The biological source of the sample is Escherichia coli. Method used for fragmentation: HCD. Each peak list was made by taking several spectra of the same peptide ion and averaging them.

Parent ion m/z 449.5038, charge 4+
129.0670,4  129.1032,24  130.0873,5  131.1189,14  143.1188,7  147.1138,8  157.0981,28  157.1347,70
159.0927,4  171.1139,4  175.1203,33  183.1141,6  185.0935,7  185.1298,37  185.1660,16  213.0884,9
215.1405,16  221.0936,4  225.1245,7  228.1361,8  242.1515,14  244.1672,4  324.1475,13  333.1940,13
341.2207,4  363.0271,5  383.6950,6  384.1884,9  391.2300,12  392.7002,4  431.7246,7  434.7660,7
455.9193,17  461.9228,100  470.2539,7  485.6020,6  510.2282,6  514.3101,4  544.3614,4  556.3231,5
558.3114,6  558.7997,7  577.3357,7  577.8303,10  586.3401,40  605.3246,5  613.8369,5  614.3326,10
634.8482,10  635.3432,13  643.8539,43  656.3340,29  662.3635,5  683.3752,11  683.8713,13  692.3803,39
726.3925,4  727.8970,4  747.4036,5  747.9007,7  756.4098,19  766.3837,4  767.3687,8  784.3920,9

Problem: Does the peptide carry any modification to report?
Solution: No reportable modification.

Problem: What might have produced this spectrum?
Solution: ALVGAPDGSQIIRGERR
Conf.: 0.99

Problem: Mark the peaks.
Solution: 129.0670 int(GA), 129.1032 int(VG-CO), 157.0981 int(VG), 157.1347 a2, 175.1203 y1, 185.0935 int(PD-CO), 185.1298 b2, 213.0884 int(PD), 228.1361 int(VGA), 242.1515 int(QI), 341.2207 b4, 391.2300 y10³⁺, 461.9228 y12³⁺, 485.6020 y13³⁺, 514.3101 y8²⁺, 577.3357 y10-H2O²⁺, 577.8303 y10-NH3²⁺, 586.3401 y10²⁺, 634.8482 y11-H2O²⁺, 635.3432 y11-NH3²⁺, 643.8539 y11²⁺, 683.3752 y12-H2O²⁺, 683.8713 y12-NH3²⁺, 692.3803 y12²⁺, 727.8970 y13²⁺, 747.4036 y14-H2O²⁺, 747.9007 y14-NH3²⁺, 756.4098 y14²⁺

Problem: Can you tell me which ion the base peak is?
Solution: m/z 461.9228, ion y12³⁺, the last 12 residues (PDGSQIIRGERR), charge 3+.

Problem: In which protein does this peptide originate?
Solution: Porphobilinogen deaminase (hemC, P06983), residues 261 to 277.

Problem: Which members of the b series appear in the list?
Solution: b2 and b4.